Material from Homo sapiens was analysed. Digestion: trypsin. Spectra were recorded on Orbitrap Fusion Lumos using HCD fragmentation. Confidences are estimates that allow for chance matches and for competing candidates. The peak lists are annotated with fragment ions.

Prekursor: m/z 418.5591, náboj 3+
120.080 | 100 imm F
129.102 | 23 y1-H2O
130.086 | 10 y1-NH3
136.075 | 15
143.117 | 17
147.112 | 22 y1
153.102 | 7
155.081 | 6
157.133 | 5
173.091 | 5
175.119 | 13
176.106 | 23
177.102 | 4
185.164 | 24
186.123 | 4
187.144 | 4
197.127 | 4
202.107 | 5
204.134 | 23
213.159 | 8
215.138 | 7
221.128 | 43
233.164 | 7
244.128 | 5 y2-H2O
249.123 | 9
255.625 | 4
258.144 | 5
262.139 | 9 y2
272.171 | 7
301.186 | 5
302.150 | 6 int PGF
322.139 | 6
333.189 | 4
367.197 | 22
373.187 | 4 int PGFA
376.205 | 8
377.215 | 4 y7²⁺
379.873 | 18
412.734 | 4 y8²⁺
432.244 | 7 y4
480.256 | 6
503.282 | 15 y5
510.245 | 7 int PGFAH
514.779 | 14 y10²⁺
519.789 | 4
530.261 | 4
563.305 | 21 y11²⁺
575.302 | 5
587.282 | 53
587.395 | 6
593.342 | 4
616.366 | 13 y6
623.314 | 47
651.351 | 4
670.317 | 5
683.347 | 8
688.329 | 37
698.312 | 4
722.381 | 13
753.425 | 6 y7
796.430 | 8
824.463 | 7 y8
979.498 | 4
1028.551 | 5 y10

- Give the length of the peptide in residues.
  Residues: 12.

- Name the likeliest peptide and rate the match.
  1. [Carbamidomethyl]-APGFAHLAGLDK | 85%

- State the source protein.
  NADH dehydrogenase [ubiquinone] iron-sulfur protein 2, mitochondrial (NDUFS2, O75306), residues 426 to 437.

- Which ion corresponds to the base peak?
  m/z 120.080 corresponds to imm F, i.e. the immonium ion of phenylalanine.